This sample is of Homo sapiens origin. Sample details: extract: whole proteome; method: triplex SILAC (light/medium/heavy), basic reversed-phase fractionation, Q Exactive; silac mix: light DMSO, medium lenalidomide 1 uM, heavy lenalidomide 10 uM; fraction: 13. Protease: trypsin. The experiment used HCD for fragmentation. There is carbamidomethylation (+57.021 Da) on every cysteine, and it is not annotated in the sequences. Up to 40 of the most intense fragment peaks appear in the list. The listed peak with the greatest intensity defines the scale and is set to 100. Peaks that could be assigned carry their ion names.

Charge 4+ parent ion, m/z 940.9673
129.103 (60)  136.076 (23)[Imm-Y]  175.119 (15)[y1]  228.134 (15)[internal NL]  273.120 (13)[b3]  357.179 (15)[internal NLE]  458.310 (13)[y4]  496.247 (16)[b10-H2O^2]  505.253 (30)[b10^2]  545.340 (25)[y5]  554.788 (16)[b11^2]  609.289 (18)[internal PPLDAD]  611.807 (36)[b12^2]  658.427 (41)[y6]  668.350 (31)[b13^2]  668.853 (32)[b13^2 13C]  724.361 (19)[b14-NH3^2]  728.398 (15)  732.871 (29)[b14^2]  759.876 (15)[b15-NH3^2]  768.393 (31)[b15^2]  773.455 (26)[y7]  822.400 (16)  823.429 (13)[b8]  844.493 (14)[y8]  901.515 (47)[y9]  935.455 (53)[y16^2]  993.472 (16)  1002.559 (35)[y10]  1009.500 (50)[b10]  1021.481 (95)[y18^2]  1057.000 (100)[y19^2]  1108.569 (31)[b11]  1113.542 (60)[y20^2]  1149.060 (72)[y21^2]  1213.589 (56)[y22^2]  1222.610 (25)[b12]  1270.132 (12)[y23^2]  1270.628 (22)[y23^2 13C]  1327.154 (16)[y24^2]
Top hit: NGTKPPLDADVNLEAIAGDLRCDCYTGADLSALVR [almost certain, 99%]
Modified residues: only the fixed ones | Molecular formula: C158H258N46O56S2 | Bond coverage: 19 of 34 | Organism: Homo sapiens | Observed mass: 3759.840 Da